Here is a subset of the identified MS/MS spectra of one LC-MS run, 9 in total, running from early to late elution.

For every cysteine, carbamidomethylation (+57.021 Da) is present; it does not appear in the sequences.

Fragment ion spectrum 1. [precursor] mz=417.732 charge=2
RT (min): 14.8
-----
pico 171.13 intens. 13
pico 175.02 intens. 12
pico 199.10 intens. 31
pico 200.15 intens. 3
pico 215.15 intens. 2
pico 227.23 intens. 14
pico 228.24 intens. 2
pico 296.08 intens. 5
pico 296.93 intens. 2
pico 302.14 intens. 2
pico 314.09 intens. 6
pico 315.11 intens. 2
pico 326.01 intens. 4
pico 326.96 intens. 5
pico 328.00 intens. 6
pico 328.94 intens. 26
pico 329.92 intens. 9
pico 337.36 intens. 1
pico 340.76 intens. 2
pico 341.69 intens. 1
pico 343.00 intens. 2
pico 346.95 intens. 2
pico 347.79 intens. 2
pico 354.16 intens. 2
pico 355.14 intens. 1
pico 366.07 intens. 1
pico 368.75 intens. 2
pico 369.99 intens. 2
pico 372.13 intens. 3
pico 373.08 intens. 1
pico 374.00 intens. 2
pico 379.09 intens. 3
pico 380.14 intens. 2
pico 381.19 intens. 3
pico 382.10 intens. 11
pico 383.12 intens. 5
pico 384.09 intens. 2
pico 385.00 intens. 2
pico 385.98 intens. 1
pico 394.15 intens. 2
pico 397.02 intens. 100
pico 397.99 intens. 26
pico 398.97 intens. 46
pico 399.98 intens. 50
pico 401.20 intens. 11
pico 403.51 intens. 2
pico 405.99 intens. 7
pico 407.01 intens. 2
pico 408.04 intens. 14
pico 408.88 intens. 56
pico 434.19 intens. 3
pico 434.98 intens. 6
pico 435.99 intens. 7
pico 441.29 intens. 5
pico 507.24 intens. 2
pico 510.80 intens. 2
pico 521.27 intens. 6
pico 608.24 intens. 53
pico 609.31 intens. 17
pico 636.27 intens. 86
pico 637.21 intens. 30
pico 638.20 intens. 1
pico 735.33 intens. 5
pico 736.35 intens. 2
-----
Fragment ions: y4 at 435.99, y5 +A at 507.24, y6 +T at 608.24, b2 +LI at 227.23, b3 +T at 328.00, b4 +A at 398.97, b4-18 at 381.19, a2 at 199.10, parent-18^2+ at 408.88, y6 13C at 609.31
Top hit: LITASSDK (0.85); or other (0.15)
Modifications: none | Calculated monoisotopic mass: 833.4494 Da | Matched intensity: 32%

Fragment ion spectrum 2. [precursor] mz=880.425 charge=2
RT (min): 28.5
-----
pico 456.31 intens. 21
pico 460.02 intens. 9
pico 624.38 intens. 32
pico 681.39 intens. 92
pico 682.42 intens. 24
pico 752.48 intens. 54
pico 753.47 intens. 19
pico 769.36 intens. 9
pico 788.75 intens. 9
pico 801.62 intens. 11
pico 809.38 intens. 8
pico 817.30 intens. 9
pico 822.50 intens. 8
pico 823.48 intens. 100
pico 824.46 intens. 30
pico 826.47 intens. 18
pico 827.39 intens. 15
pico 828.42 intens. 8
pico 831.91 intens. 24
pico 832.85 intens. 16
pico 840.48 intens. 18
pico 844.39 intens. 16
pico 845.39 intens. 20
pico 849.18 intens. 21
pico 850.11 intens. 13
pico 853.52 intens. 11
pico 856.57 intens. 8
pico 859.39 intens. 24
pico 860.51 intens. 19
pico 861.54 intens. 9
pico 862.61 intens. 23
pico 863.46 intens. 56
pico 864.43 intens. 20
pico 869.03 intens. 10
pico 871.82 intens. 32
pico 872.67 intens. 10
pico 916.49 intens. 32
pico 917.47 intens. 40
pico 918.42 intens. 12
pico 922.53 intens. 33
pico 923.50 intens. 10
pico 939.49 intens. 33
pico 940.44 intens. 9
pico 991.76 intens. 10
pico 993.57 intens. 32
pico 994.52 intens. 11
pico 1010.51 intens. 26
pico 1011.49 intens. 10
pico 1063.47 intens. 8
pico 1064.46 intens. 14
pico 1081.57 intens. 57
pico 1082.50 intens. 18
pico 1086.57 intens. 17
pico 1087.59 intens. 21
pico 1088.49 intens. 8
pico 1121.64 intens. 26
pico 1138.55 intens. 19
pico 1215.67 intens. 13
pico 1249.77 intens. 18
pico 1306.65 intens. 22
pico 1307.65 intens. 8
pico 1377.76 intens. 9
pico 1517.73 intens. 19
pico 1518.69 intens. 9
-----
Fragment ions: y9 at 859.39, y10 +G at 916.49, y12 +GL at 1086.57, y18^2+ at 801.62, b10 at 844.39, b10-18 at 826.47, parent-18^2+ at 871.82
Top hit: ASQSGDGAGLGPSSSSGLPK (0.90)
Modifications: none | Calculated monoisotopic mass: 1758.8384 Da | Matched intensity: 11% | From protein: Oxysterol binding protein (CHLRE_16g670050v5, A0A2K3CUA5) | Protein's organism: Chlamydomonas reinhardtii

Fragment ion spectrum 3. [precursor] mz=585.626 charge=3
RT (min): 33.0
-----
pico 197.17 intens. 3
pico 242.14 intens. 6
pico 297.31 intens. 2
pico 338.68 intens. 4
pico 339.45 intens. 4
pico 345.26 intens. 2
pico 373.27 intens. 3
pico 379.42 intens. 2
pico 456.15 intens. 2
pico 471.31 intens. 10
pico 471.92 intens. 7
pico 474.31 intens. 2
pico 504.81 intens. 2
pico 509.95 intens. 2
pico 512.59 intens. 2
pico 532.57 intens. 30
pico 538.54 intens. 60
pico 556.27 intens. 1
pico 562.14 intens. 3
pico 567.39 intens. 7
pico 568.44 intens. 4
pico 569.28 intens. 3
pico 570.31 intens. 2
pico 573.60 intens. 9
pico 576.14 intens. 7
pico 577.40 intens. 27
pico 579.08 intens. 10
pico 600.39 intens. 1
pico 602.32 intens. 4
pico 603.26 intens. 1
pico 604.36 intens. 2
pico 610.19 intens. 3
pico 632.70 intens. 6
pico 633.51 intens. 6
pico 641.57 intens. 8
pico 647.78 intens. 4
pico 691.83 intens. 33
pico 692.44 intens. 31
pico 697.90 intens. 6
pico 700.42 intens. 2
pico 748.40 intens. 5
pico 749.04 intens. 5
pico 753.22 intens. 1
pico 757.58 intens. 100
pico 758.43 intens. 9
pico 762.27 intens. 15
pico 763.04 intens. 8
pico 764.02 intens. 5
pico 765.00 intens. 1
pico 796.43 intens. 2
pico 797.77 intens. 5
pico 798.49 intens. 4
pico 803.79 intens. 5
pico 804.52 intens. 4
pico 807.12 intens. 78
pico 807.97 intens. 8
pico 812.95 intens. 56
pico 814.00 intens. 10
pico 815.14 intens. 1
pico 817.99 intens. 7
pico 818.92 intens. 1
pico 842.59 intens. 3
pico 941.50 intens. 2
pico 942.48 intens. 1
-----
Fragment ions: y8 at 941.50, y8^2+ at 471.31, y10^2+ +PD at 577.40, y11^2+ +Q at 641.57, y12^2+ +T at 691.83, y13^2+ +M at 757.58, y14^2+ +V at 807.12, y14^3+ at 538.54, y15^2+ +A at 842.59, b3 +AAV at 242.14, b5 +MT at 474.31, b6 +Q at 602.32, b6 13C at 603.26, y8 13C at 942.48
Top hit: AAVMTQPDPEDPLKDK (0.99)
Modifications: none | Calculated monoisotopic mass: 1753.8557 Da | Matched intensity: 51% | From protein: aspartate--tRNA ligase (CHLRE_06g279150v5, A8J1X8) | Protein's organism: Chlamydomonas reinhardtii

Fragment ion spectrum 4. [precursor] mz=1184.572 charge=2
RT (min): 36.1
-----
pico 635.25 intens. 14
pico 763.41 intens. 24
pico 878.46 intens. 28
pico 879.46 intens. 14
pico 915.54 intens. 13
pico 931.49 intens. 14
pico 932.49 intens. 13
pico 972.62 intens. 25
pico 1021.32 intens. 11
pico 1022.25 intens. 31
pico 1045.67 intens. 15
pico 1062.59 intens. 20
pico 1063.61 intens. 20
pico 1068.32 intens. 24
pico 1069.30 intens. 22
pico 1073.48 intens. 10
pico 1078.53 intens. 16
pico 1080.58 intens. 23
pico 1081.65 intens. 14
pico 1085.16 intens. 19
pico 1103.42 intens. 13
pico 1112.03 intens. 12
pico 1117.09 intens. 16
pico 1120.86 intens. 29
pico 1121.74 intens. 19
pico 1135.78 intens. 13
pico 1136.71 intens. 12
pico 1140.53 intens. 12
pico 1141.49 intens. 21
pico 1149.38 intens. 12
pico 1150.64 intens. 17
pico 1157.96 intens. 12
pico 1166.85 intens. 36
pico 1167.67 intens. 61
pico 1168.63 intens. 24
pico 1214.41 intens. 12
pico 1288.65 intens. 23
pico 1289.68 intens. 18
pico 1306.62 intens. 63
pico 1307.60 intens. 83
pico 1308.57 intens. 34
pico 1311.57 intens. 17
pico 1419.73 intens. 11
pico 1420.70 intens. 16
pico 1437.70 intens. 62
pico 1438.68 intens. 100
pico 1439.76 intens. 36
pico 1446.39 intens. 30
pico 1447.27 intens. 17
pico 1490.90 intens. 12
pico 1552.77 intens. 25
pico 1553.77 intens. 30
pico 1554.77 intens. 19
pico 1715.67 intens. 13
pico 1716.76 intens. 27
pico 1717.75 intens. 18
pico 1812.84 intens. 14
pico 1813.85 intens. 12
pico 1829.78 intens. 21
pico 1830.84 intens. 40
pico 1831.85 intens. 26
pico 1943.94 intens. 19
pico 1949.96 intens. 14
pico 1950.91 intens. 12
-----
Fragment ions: y6 at 635.25, y7 +K at 763.41, y8 +D at 878.46, y10 +SD at 1080.58, y12 +PE at 1306.62, y13 +M at 1437.70, y14 +D at 1552.77, y15 +Y at 1715.67, y16 +N at 1829.78, y16^2+ at 915.54, b8 at 931.49, b9 +M at 1062.59, b11 +PE at 1288.65, b9-17 at 1045.67, b15-17 at 1716.76, y8 13C at 879.46, y10 13C at 1081.65, b11 13C at 1289.68, y14 13C at 1553.77, b15-17 13C at 1717.75
Top hit: VNIVINYDMPESDDKSKGESK (0.99)
Modifications: none | Calculated monoisotopic mass: 2367.1264 Da | Matched intensity: 32% | From protein: RNA helicase (CHLRE_17g719000v5, A8JIJ1) | Protein's organism: Chlamydomonas reinhardtii

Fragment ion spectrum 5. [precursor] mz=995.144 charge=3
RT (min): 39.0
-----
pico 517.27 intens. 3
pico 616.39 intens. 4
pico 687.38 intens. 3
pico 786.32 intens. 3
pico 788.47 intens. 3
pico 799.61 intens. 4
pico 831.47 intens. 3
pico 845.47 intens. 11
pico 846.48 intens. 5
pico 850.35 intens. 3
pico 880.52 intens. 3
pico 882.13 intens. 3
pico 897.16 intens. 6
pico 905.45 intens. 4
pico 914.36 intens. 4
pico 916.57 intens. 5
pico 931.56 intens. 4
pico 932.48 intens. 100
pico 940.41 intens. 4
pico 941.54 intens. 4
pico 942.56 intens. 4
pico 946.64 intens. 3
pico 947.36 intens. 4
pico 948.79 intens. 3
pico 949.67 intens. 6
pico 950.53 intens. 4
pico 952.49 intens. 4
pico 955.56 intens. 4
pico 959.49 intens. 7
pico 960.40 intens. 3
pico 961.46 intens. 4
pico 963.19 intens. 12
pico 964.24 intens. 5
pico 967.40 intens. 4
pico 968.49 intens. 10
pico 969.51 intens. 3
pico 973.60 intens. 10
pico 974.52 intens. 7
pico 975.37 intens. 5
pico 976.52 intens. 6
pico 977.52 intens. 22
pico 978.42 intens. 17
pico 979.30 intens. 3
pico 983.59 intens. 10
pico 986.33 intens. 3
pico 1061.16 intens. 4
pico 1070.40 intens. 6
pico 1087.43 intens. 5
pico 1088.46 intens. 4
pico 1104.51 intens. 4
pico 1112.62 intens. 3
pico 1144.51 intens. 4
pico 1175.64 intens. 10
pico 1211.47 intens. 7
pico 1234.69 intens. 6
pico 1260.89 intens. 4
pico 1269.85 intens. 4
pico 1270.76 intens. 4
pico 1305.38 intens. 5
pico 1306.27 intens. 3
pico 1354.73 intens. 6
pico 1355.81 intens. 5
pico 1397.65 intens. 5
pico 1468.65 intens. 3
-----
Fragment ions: y5 at 517.27, y6 +V at 616.39, y7 +A at 687.38, y8 +T at 788.47, y9 +G at 845.47, y10 +A at 916.57, y11 +G at 973.60, b10 at 831.47, b11 +Q at 959.49, b13 +GA at 1087.43, b14 +G at 1144.51, b17 +PGV at 1397.65, b18 +A at 1468.65, b35^2+ at 1354.73, y11-18 at 955.56, b24-18^2+ at 932.48, b31-18^2+ at 1175.64, y9 13C at 846.48, b11 13C at 960.40, y11 13C at 974.52, b13 13C at 1088.46
Top hit: AASEDGGGGEQGAGPGVAGAGAGTGAGAGTAVAAVTR (0.90)
Modifications: none | Calculated monoisotopic mass: 2982.4027 Da | Matched intensity: 47% | From protein: TATA element modulatory factor 1 TATA binding domain-containing protein (CHLRE_09g400812v5, A0A2K3DF01) | Protein's organism: Chlamydomonas reinhardtii

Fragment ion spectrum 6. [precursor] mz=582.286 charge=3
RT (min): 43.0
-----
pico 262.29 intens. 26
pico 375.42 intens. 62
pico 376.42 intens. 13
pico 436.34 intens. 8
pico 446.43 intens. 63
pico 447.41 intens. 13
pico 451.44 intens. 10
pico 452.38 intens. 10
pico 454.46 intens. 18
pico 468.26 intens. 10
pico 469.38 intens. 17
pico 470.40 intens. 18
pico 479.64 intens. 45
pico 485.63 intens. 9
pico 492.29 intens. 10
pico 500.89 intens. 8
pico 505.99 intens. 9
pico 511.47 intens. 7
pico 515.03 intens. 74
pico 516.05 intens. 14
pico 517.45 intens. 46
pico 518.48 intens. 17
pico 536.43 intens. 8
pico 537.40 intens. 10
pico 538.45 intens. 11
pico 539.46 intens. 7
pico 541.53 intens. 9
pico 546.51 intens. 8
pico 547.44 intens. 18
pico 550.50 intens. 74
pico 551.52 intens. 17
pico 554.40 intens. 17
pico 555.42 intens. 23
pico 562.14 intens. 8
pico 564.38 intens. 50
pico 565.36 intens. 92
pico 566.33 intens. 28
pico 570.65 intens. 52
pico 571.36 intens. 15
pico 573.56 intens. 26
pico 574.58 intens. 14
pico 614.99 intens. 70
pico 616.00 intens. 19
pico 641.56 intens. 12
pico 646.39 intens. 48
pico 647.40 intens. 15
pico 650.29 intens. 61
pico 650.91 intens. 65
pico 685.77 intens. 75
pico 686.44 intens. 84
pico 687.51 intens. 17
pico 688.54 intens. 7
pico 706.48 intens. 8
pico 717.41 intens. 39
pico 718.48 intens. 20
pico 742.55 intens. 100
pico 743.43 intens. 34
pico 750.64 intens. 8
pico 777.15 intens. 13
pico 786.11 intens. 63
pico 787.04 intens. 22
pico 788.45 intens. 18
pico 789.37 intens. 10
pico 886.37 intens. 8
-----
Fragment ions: y2 +SR at 262.29, y3 +I at 375.42, y4 +A at 446.43, y5 +A at 517.45, y6 +E at 646.39, y7 +A at 717.41, y8 +A at 788.45, b6 at 686.44, b9^2+ +AEA at 479.64, b10^2+ +A at 515.03, b11^2+ +A at 550.50, b12^2+ +E at 614.99, b13^2+ +A at 650.29, b15^2+ +AI at 742.55, b16^2+ +S at 786.11, b9-18^2+ at 470.40, b10-18^2+ at 505.99, b11-18^2+ at 541.53, b13-18^2+ at 641.56, b16-18^2+ at 777.15, y3 13C at 376.42, y4 13C at 447.41, y5 13C at 518.48, y6 13C at 647.40, b6 13C at 687.51, y7 13C at 718.48, y8 13C at 789.37
Top hit: ERAEAEAEAAAEAAISR (0.99)
Modifications: none | Calculated monoisotopic mass: 1743.8388 Da | Matched intensity: 57% | From protein: Uncharacterized protein (CHLRE_03g191150v5, A8IRX8) | Protein's organism: Chlamydomonas reinhardtii

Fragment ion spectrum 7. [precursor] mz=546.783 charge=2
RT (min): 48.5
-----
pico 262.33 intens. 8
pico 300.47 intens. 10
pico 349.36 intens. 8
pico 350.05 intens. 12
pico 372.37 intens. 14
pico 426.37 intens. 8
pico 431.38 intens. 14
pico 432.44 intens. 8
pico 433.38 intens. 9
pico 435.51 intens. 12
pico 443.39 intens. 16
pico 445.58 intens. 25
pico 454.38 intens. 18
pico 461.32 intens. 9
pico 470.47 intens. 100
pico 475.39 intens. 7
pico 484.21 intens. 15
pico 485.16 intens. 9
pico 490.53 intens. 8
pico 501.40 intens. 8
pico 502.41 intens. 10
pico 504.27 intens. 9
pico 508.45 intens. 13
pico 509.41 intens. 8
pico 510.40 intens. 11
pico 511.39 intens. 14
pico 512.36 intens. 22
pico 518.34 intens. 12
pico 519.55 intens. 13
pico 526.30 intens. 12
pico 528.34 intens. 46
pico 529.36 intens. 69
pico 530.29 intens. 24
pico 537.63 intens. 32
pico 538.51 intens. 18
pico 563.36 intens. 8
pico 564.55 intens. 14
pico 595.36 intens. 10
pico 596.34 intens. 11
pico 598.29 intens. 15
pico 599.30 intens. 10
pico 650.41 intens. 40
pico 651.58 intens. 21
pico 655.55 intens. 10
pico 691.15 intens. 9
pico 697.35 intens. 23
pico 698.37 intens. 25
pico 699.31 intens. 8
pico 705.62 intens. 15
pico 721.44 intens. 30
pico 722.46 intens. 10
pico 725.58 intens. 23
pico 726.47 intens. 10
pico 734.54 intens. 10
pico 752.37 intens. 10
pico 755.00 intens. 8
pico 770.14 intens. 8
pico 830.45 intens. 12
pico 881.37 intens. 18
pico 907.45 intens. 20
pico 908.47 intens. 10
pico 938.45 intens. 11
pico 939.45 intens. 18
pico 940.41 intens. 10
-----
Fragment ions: y4 at 563.36, y5 +S at 650.41, y6 +A at 721.44, y7 +W at 907.45, y7^2+ at 454.38, y8^2+ +N at 511.39, parent-18^2+ at 537.63, y5 13C at 651.58, y6 13C at 722.46, y7 13C at 908.47
Top hit: ANWASQFLR (0.99)
Modifications: none | Calculated monoisotopic mass: 1091.5512 Da | Matched intensity: 19% | From protein: SART-1 family protein (CHLRE_03g156100v5, A0A2K3DW25) | Protein's organism: Chlamydomonas reinhardtii

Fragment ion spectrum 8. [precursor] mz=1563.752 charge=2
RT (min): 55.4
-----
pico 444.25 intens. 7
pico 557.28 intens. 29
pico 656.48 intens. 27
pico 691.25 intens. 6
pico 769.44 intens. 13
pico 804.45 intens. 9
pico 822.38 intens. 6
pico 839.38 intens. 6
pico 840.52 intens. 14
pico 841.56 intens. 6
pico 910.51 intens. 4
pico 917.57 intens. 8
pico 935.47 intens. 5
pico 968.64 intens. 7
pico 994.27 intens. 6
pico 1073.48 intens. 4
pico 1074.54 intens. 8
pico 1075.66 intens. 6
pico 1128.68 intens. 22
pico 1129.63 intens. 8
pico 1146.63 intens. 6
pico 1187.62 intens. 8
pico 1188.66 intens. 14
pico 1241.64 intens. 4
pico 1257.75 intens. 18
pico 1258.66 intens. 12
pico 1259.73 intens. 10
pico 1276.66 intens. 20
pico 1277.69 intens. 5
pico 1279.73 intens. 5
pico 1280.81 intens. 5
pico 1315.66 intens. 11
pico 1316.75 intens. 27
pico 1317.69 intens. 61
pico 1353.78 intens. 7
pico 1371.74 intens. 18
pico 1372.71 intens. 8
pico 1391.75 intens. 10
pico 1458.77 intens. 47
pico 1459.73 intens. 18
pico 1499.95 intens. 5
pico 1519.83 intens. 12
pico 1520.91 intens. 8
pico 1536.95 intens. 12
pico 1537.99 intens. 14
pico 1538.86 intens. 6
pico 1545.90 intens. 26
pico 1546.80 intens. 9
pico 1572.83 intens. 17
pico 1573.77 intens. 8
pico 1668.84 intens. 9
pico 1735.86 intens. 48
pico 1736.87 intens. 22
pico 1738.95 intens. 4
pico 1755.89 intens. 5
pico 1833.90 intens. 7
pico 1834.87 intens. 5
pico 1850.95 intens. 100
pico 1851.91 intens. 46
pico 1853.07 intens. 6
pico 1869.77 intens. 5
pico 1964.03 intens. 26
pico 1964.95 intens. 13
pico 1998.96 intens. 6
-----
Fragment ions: y4 at 444.25, y5 +L at 557.28, y6 +V at 656.48, y7 +L at 769.44, y8 +A at 840.52, y9 +Q at 968.64, y10 +C at 1128.68, y11 +E at 1257.75, y12 +N at 1371.74, y13 +S at 1458.77, y14 +N at 1572.83, y15 +Y at 1735.86, y16 +D at 1850.95, y17 +I at 1964.03, b8 at 822.38, b9 +L at 935.47, b12 +NNI at 1276.66, b13 +D at 1391.75, b15 +YN at 1668.84, b16 +S at 1755.89, b17 +N at 1869.77, b18 +E at 1998.96, y16-17 at 1833.90, b7-18 at 691.25, b8-18 at 804.45, b9-18 at 917.57, b11-17 at 1146.63, b16-17 at 1738.95, y8 13C at 841.56, y10 13C at 1129.63, b12 13C at 1277.69, y12 13C at 1372.71, y13 13C at 1459.73, y14 13C at 1573.77, y15 13C at 1736.87, y16-17 13C at 1834.87, y16 13C at 1851.91, y17 13C at 1964.95
Top hit: TATFCAGILNNIDYNSNECQALVLAPTR (0.99)
Modifications: only the fixed ones | Calculated monoisotopic mass: 3125.4910 Da | Matched intensity: 68% | From protein: RNA helicase (CHLRE_06g298650v5, A0A2K3DQS2) | Protein's organism: Chlamydomonas reinhardtii

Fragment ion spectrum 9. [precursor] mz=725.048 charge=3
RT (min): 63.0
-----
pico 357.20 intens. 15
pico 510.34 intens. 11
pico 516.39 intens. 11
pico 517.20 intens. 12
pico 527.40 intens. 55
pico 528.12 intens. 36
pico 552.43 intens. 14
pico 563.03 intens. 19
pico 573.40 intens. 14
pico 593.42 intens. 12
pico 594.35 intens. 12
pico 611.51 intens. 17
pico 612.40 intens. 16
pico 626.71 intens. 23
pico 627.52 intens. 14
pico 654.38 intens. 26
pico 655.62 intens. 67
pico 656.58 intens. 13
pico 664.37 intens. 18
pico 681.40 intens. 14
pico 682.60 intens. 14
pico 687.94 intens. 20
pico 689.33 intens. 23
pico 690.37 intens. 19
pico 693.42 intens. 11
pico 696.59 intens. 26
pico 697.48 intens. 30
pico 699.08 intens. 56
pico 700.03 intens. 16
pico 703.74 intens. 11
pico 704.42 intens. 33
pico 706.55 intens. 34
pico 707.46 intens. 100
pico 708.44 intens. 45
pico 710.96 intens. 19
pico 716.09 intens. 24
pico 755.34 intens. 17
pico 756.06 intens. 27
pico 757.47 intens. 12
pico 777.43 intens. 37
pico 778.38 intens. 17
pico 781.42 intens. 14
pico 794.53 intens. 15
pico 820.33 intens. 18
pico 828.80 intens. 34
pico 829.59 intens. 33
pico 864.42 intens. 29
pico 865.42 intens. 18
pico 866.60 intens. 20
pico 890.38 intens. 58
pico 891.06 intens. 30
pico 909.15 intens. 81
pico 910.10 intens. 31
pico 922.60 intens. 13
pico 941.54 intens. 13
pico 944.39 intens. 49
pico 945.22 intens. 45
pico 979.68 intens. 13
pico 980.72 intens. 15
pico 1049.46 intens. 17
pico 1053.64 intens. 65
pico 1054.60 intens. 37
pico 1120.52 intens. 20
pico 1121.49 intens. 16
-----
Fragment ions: y7 at 757.47, y11 at 1053.64, y11^2+ at 527.40, y12^2+ +A at 563.03, y15^2+ +GGA at 655.62, y16^2+ +S at 699.08, y17^2+ +I at 755.34, y19^2+ +CF at 909.15, y20^2+ +A at 944.39, b4 at 357.20, b5 +C at 517.20, b6 +F at 664.37, b7 +I at 777.43, b8 +S at 864.42, b11 +GGA at 1049.46, b12 +A at 1120.52, b11-18^2+ at 516.39, y8 or y18^2+ at 828.80, b7 13C at 778.38, y11 13C at 1054.60, b12 13C at 1121.49
Top hit: [Acetyl]-ATAACFISGGAAPGAALEALLAK (0.99)
Modifications: acetylation on the N-terminus | Calculated monoisotopic mass: 2172.1249 Da | Matched intensity: 40% | From protein: Anamorsin homolog (CHLRE_11g475350v5, A0A2K3D8B6) | Protein's organism: Chlamydomonas reinhardtii

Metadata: The sample under study is from Chlamydomonas reinhardtii. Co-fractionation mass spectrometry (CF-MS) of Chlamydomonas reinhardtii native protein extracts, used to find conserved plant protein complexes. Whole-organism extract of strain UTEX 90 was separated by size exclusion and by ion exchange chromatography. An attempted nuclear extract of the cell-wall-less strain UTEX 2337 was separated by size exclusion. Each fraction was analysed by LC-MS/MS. Digestion of the proteins employed trypsin. Which fragmentation method? CID. Fragment m/z values are accurate only to about 0.5.